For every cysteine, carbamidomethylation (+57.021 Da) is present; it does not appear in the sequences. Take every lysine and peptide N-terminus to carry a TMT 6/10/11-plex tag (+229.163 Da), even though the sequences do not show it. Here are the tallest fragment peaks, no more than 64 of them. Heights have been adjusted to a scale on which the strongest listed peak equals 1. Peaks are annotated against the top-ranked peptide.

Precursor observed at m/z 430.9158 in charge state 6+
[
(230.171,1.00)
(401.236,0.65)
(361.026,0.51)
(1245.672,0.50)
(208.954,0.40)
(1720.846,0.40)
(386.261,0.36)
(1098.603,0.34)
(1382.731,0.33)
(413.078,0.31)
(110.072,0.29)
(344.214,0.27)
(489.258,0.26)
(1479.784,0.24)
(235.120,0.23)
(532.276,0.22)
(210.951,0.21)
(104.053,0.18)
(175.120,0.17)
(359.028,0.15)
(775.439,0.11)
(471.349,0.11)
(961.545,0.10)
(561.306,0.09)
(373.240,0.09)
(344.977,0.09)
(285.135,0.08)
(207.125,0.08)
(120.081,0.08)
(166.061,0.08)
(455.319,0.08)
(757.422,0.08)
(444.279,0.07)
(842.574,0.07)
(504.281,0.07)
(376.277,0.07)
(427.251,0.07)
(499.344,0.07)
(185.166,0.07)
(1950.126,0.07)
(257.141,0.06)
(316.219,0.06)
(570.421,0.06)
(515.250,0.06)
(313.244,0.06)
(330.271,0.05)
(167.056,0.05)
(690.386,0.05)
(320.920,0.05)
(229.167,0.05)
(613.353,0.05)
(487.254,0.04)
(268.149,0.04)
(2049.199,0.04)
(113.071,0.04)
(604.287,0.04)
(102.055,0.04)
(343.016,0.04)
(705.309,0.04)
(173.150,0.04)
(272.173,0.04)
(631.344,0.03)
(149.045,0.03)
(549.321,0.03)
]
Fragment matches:
230.171	whole tag
401.236	b2
1245.672	y7
1098.603	y6
1382.731	y8
110.072	Imm-H
344.214	b1
489.258	y3
1479.784	y9
235.120	internal-PH
532.276	b3
104.053	Imm-M
175.120	y1
471.349	internal-LK
961.545	y5
373.240	a2
285.135	internal-HF
207.125	internal-PH-CO
120.081	Imm-F
455.319	internal-KP
757.422	internal-FHKD
504.281	a3
1950.126	y11
257.141	internal-HF-CO
316.219	a1
570.421	internal-VLK
515.250	b3-NH3
2049.199	y12
604.287	y4
631.344	b4
Putative peptide: NGMVLKPHFHKDWQR
Chance of being right: 99%
Competing matches: none close
PTMs: only the fixed ones; Formula: C110[13C]12H189N30[15N]3O26S; Calculated monoisotopic mass: 2579.4516 Da; Share of listed intensity explained: 60%; Cleavages seen: 12 of 14; Protein: Large ribosomal subunit protein eL13 (RPL13, P26373); Organism: Homo sapiens; Precursor neutral mass: 2579.451 Da

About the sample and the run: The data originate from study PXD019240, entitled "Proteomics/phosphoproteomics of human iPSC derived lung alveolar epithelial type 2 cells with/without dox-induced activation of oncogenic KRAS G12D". The biological source of the sample is Homo sapiens. Recorded for this sample: strain: iPSC line with NKX2-1 GFP and SFTPC tdTomato reporters; material: iPSC-derived alveolar epithelial type 2 cells; genotype: doxycycline-inducible KRAS G12D in AAVS1; extract: whole proteome; tmt mix: doxycycline vs vehicle. The peptides result from digestion with trypsin. Spectra were acquired on Q Exactive HF-X. The software merged each recognised isotope cluster into one peak at charge 1.